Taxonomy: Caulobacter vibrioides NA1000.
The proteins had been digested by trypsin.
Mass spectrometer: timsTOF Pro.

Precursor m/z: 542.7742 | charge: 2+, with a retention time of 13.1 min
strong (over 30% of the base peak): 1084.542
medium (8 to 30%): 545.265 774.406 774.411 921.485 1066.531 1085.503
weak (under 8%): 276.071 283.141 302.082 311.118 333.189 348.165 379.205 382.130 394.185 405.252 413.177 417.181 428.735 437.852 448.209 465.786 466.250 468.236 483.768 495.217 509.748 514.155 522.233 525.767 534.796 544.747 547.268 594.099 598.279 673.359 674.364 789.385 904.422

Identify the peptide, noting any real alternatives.
YFTKPDGTR, probability 99%

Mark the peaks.
333.189 y3+ | 448.209 y4+ | 545.265 y5+ | 673.359 y6+ | 774.411 y7+ | 921.485 y8+ | 283.141 a2+ | 1084.542 parent+

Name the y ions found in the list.
y3, y4, y5, y6, y7 and y8.

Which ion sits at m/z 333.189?
The ion y3+ accounts for m/z 333.189: the last 3 residues (GTR), charge 1+.

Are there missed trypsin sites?
Count: 0.

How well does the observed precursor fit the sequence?
The calculated value is m/z 542.7747, and the resulting error is -1.0 ppm.